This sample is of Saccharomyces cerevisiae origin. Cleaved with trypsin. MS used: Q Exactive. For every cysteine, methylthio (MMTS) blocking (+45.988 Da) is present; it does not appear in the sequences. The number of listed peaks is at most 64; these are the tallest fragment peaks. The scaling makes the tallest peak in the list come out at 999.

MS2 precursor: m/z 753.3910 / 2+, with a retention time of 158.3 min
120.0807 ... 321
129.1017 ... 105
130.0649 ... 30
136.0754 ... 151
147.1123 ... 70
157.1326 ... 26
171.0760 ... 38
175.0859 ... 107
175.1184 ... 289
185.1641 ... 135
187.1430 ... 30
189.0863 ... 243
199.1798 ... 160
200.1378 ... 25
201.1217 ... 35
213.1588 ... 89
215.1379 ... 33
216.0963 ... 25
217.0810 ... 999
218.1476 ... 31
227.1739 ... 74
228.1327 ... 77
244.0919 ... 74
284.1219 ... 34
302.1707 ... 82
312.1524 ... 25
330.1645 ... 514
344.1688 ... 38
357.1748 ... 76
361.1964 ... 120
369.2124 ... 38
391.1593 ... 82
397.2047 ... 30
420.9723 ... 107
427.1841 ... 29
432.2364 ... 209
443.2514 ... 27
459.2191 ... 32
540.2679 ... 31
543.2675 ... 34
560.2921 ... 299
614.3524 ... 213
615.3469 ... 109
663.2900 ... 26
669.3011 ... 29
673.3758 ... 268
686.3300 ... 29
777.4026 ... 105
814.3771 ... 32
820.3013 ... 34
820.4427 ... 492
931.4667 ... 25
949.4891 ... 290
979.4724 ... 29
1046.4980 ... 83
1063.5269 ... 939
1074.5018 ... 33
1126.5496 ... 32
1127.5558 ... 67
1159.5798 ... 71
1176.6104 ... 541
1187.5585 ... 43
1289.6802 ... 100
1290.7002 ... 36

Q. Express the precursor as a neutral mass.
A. Evaluating 2 × (m/z − 1.00728) gives 1504.767 Da.

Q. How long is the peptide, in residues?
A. Peptide length = 12 residues.

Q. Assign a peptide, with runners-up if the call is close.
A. SEIINEFIQAWR
Match confidence: 0.99

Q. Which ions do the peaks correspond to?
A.
120.08	imm(F)
175.12	y(1)
189.09	a(2)
199.18	internal II-CO
200.14	internal IN-CO
216.10	internal NE-CO
217.08	b(2)
227.17	internal II
228.13	internal IN
244.09	internal NE
302.17	a(3)
312.15	b(3)-H2O
330.16	b(3)
344.17	y(2)-NH3
357.17	internal INE
361.20	y(2)
391.16	internal NEF
432.24	y(3)
443.25	b(4)
540.27	b(5)-NH3
543.27	y(4)-NH3
560.29	y(4)
669.30	b(6)-NH3
673.38	y(5)
686.33	b(6)
820.44	y(6)
931.47	y(7)-H2O
949.49	y(7)
1046.50	y(8)-NH3
1063.53	y(8)
1159.58	y(9)-NH3
1176.61	y(9)

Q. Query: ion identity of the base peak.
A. m/z 217.0810 is due to b(2), that is, the first 2 residues (SE), charge 1+.

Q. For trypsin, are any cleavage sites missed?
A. It has none.

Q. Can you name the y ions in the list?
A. y1, y2, y3, y4, y5, y6, y7, y8 and y9.

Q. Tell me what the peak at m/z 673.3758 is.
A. The peak at m/z 673.3758 belongs to y(5), i.e. the last 5 residues (IQAWR), charge 1+.